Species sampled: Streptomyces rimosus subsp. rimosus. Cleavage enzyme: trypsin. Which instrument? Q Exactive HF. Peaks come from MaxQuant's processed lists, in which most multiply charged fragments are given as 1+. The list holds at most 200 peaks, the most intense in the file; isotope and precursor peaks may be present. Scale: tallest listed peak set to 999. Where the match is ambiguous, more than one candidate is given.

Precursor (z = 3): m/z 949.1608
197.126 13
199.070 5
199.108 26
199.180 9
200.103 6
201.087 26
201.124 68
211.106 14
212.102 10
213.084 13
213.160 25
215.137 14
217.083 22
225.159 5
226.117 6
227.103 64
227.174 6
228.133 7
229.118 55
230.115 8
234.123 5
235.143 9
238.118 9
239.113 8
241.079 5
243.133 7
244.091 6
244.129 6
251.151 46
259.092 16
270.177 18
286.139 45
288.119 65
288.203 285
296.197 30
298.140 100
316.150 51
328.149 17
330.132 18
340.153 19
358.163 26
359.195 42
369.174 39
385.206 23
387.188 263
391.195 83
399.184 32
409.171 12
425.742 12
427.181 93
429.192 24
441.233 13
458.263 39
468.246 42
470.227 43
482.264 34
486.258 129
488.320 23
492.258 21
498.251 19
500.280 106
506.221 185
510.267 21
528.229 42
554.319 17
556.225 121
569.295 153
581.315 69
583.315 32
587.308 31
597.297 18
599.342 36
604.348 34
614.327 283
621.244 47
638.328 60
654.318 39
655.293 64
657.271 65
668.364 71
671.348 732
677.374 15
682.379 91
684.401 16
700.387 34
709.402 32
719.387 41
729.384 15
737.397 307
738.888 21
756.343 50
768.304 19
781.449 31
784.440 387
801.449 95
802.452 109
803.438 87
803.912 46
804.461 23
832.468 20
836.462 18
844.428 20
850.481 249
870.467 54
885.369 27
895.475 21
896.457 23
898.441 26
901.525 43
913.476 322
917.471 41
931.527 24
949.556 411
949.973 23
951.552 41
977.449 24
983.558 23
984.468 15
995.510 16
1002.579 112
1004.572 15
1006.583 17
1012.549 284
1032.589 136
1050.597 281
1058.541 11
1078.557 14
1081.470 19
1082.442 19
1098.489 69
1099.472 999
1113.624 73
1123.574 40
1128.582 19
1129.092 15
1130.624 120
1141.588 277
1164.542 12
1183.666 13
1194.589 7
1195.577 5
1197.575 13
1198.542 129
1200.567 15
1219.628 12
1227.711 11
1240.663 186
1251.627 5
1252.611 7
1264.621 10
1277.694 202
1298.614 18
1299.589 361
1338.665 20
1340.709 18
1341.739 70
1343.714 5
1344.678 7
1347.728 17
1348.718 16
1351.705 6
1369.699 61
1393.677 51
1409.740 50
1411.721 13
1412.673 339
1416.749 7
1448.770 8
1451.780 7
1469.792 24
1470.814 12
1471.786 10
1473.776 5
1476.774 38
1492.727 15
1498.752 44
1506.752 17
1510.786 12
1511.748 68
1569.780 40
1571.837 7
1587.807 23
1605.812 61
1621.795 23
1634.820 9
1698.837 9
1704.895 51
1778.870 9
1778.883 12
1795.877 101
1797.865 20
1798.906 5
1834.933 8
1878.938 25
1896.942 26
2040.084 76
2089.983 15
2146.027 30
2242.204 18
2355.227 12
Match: IHTSAAGVLVTPEAEEVEVEIGPNDLR
Confidence in the match: high
Modifications: none | Formula: C123H201N33O44 | Source protein: Peptide chain release factor 1 (prfA, A0ABY3YZS3) | Protein positions: 199-225 | Order not shown by the fragments: I1-H2, T3-A5, A6-G7, V10-T11, P23-D25, L26-R27
What each peak is: 199.108 (TP internal), 200.103 (AAG internal), 201.087 (EA internal), 201.124 (VT internal), 212.102 (PN internal), 213.160 (VL internal), 227.103 (PE internal), 228.133 (AGV internal), 229.118 (EV internal), 230.115 (SAA internal), 239.113 (HT internal), 243.133 (EI internal), 251.151 (b2), 259.092 (EE internal), 288.203 (y2), 298.140 (PEA internal), 328.149 (TPE internal), 330.132 (EAE internal), 340.153 (EEV-H2O internal), 358.163 (EEV internal), 425.742 (b9^2), 427.181 (PEAE internal), 492.258 (b5-H2O), 510.267 (b5), 556.225 (PEAEE internal), 597.297 (y5-NH3), 614.327 (y5), 638.328 (b7), 654.318 (y6-NH3), 655.293 (PEAEEV internal), 671.348 (y6), 709.402 (a8), 719.387 (b8-H2O), 737.397 (b8), 738.888 (b15^2), 784.440 (y7), 832.468 (b9-H2O), 850.481 (b9), 896.457 (y8-NH3), 898.441 (y16^2), 913.476 (y8), 917.471 (b18^2), 995.510 (y9-NH3), 1012.549 (y9), 1032.589 (b11-H2O), 1050.597 (b11), 1123.574 (y10-H2O), 1141.588 (y10), 1240.663 (y11), 1347.728 (b14), 1369.699 (y12), 1448.770 (a15), 1476.774 (b15), 1498.752 (y13), 1569.780 (y14), 1587.807 (b16-H2O), 1605.812 (b16), 1698.837 (y15), 1704.895 (b17), 1795.877 (y16)